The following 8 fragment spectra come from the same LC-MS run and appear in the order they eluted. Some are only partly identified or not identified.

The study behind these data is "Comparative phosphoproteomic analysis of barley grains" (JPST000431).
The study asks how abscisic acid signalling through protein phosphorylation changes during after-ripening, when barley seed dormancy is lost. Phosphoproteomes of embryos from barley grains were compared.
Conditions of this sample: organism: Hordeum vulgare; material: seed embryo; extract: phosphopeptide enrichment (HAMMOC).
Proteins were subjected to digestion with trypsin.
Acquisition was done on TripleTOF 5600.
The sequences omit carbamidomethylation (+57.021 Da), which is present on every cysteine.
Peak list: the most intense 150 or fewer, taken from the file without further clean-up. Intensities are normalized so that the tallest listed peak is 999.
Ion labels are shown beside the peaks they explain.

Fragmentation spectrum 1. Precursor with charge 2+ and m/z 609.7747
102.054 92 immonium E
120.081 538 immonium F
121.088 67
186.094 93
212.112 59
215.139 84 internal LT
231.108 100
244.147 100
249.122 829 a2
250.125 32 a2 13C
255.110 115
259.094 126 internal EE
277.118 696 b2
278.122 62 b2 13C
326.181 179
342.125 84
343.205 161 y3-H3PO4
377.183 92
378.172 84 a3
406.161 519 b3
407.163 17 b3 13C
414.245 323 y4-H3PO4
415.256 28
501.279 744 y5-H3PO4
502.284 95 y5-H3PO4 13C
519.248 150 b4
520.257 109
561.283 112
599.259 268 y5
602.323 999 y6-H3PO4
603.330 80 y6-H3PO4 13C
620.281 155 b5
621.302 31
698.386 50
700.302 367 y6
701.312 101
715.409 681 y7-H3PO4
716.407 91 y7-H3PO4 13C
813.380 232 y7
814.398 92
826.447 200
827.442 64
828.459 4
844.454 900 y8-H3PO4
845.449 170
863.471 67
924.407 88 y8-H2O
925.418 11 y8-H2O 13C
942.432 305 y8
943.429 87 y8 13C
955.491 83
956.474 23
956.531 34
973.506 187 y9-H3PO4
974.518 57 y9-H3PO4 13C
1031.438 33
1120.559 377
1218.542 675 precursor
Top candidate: FEELTSAVS(ph)R
Confidence: 99%

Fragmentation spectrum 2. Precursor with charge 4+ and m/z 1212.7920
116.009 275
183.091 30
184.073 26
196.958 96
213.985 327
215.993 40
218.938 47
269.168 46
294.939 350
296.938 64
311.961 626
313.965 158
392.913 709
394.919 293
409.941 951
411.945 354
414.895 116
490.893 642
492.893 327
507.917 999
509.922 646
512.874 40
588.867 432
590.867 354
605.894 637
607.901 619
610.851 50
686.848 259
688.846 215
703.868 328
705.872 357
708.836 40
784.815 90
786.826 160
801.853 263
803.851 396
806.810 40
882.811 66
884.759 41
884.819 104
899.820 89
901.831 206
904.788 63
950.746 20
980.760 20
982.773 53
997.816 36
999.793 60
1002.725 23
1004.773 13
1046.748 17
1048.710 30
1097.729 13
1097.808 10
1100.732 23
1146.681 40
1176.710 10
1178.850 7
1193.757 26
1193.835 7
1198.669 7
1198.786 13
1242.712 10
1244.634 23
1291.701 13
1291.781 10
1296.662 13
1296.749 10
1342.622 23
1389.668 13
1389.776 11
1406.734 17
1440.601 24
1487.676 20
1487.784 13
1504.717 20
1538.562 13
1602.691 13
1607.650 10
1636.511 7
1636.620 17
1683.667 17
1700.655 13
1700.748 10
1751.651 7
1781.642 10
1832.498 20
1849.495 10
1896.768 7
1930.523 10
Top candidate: unknown

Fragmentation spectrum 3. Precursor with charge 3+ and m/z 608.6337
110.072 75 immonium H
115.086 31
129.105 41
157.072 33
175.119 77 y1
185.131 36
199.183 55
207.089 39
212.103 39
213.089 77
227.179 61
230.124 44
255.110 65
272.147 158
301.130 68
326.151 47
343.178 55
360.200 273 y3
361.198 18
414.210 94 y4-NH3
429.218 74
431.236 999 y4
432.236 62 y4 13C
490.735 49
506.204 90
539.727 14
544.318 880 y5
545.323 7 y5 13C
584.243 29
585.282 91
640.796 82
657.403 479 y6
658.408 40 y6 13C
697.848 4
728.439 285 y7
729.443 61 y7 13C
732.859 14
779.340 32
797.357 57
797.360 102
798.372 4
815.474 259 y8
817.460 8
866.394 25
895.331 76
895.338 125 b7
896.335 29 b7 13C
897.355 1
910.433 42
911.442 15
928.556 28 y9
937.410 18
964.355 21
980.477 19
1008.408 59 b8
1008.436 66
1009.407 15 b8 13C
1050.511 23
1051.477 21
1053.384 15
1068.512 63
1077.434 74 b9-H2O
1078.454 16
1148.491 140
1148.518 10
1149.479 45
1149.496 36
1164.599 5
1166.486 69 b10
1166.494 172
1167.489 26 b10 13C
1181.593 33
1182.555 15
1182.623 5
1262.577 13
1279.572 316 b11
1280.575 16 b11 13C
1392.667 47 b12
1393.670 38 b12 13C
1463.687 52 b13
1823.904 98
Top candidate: KY(ph)HSSPDISALIAANR picked at isotope +1
Confidence: 90%

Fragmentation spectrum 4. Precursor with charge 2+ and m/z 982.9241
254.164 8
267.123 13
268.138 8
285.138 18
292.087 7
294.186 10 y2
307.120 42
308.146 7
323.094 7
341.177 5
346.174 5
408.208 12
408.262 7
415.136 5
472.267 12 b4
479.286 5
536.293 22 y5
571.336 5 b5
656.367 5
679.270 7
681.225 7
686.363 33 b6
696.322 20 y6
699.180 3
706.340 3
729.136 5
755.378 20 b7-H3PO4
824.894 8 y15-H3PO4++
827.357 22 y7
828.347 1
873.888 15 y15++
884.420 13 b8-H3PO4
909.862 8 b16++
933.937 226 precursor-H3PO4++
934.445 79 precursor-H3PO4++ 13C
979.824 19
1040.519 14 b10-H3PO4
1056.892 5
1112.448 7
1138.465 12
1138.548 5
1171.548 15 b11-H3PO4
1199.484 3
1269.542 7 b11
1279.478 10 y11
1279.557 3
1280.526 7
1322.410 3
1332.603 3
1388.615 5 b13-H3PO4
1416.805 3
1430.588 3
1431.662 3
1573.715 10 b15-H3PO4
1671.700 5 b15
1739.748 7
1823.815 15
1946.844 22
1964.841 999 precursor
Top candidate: AFPRVDS(ph)EGVMCGANFK
Confidence: 99%

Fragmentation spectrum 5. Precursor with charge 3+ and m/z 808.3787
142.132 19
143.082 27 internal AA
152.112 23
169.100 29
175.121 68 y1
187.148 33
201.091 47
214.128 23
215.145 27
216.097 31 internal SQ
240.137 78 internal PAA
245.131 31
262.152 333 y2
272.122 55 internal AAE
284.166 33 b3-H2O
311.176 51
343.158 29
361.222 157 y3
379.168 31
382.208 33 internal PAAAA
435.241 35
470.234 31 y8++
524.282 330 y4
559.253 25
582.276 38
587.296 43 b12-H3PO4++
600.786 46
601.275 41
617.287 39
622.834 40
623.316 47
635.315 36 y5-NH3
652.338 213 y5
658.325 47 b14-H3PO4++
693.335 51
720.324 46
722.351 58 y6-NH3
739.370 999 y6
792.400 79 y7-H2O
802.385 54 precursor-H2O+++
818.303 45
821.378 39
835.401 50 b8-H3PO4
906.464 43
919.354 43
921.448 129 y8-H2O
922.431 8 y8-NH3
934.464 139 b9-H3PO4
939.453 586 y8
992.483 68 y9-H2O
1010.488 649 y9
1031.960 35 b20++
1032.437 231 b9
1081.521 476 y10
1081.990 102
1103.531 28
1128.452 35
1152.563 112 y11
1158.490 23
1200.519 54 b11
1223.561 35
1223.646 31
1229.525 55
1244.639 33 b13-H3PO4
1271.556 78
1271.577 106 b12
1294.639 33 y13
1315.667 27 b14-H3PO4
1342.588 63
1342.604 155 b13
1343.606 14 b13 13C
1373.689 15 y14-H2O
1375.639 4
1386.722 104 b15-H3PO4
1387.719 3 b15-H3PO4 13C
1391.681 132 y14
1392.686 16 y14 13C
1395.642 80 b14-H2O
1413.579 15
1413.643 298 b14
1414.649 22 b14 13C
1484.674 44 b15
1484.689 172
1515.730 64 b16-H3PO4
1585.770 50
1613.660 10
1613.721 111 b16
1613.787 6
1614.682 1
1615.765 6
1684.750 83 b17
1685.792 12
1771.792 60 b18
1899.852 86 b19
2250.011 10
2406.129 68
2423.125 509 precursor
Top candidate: LTSES(ph)PTHVPAAAAAEASQYVSR
Confidence: 65%
Other contenders: LTS(ph)ESPTHVPAAAAAEASQYVSR - 20%; LTSESPT(ph)HVPAAAAAEASQYVSR - 5%
Too few site-determining ions to place the modification firmly.

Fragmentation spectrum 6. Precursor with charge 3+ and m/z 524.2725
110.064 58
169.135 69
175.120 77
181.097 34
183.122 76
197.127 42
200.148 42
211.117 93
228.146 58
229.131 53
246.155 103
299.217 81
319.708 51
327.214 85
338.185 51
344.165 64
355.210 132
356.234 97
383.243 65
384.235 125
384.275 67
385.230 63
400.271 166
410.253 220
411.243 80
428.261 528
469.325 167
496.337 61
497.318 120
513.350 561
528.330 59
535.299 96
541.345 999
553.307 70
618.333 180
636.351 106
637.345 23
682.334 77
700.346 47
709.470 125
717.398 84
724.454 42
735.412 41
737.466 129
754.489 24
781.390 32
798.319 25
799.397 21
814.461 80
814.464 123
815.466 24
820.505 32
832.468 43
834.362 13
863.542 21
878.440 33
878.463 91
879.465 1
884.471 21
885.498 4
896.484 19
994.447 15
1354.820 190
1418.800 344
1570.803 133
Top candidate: unknown

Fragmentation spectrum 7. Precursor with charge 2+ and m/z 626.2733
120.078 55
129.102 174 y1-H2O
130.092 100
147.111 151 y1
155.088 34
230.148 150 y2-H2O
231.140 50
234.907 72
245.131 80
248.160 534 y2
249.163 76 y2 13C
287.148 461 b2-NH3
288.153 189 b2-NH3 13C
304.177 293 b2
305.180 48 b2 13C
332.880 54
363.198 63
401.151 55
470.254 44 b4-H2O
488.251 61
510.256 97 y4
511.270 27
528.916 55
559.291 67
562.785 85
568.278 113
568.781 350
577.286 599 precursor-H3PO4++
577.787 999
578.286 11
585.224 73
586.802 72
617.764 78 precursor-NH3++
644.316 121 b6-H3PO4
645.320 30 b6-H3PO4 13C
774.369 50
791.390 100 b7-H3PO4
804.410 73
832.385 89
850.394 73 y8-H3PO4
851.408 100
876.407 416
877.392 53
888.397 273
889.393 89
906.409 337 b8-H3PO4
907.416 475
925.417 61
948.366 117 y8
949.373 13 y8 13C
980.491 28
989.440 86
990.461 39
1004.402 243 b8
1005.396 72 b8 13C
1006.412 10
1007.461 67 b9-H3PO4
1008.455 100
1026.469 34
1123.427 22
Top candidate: FRPSSS(ph)FDTK
Confidence: 40%
Other contenders: FRPS(ph)SSFDTK - 35%; FRPSS(ph)SFDTK - 25%
Too few site-determining ions to place the modification firmly.

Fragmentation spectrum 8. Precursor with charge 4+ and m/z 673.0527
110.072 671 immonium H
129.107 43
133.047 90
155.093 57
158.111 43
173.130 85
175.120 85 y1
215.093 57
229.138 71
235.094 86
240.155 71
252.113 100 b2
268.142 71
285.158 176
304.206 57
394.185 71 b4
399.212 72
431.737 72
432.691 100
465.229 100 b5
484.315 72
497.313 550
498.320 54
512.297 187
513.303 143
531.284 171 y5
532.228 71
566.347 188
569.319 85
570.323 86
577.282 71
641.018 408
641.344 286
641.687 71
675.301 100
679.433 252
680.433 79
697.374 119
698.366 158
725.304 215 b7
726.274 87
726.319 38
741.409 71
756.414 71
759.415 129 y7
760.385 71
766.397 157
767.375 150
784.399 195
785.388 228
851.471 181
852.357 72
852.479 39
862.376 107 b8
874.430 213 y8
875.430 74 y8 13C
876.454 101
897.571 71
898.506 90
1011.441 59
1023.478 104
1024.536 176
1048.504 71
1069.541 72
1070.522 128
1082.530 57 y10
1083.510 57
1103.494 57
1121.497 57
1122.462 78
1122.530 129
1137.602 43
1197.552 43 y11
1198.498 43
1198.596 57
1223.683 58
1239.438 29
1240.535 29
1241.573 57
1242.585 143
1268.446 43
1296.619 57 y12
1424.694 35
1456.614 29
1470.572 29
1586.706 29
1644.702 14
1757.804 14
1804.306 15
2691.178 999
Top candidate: HNAAAMEHATAGACVDAHDVEVEGAR
Confidence: 90%